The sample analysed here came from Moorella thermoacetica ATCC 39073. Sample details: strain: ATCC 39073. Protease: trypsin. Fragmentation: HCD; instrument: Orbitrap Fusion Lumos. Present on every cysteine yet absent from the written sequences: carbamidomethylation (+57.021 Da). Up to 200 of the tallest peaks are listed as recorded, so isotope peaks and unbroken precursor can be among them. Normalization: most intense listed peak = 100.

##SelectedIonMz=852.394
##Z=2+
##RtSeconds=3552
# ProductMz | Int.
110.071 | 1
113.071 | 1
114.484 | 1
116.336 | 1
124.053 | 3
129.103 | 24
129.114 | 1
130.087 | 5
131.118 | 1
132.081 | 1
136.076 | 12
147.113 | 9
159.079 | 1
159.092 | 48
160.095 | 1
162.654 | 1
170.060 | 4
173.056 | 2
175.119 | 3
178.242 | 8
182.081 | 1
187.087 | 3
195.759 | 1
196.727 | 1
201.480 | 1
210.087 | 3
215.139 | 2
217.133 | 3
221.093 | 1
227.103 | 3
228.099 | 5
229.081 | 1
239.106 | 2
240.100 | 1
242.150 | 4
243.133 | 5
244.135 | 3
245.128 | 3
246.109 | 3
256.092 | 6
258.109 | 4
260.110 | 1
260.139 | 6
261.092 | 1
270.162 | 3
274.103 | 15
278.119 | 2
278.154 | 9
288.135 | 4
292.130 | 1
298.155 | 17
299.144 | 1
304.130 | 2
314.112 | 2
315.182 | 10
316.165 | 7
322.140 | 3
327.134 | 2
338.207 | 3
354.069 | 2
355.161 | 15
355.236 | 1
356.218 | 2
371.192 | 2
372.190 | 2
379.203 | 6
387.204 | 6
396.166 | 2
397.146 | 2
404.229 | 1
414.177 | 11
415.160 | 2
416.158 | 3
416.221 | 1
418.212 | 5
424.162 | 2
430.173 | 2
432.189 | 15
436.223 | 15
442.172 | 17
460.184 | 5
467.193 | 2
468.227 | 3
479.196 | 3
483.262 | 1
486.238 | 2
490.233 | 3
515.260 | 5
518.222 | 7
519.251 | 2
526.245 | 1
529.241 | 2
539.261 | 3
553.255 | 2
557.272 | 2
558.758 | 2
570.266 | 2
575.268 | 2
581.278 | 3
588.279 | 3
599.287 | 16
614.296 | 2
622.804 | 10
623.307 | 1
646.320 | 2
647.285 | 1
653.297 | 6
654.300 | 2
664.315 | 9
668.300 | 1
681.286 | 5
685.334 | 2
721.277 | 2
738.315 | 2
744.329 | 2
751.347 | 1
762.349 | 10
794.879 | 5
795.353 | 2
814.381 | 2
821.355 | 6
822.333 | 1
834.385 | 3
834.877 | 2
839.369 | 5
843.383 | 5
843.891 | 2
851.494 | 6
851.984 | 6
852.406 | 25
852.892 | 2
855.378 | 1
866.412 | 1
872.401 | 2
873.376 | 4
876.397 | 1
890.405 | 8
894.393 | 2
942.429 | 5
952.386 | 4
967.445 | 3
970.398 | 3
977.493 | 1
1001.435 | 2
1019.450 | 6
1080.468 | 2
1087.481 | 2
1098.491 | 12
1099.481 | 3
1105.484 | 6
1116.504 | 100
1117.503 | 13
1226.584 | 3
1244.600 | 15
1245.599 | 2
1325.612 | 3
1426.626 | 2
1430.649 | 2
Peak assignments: 147.113 is y1, 278.154 is y2, 379.203 is y3, 436.223 is y4, 599.287 is y5, 762.349 is y6, 890.405 is y7, 1019.450 is y8, 1116.504 is y9, 558.758 is y9^2+, 1244.600 is y10, 622.804 is y10^2+, 794.879 is y13^2+, 173.056 is b2, 274.103 is b3, 460.184 is b4, 588.279 is b5, 685.334 is b6, 814.381 is b7, 942.429 is b8, 1105.484 is b9, 553.255 is b9^2+, 1426.626 is b12, 129.103 is y1-H2O, 130.087 is y1-NH3, 418.212 is y4-H2O, 581.278 is y5-H2O, 744.329 is y6-H2O, 872.401 is y7-H2O, 873.376 is y7-NH3, 1001.435 is y8-H2O, 1098.491 is y9-H2O, 1226.584 is y10-H2O, 614.296 is y10-NH3^2+, 256.092 is b3-H2O, 442.172 is b4-H2O, 570.266 is b5-H2O, 668.300 is b6-NH3, 1087.481 is b9-H2O, 246.109 is a3, 432.189 is a4, 843.383 is precursor-H2O^2+, 221.093 is internal YG, 227.103 is internal PE, 240.100 is internal EQ-H2O, 258.109 is internal EQ, 260.139 is internal TW-CO, 288.135 is internal TW, 292.130 is internal QY, 304.130 is internal YGT-H2O, 315.182 is internal WK, 322.140 is internal YGT, 327.134 is internal YY, 355.161 is internal PEQ, 518.222 is internal PEQY, 681.286 is internal PEQYY, 738.315 is internal PEQYYG, 136.076 is immonium Y, 159.092 is immonium W, 160.095 is immonium W isotope, 623.307 is y10^2+ isotope, 843.891 is precursor-H2O^2+ isotope, 1117.503 is y9 isotope, 1245.599 is y10 isotope
Candidates, best first:
1. N(deam)GTWKPEQYYGTMK (99%)
Modified residues: deamidation on N1
Molecular formula: C77H110N18O24S
Explained intensity: 65%
Bonds covered: 13 of 13
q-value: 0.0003
Order not fixed by the main ion series: none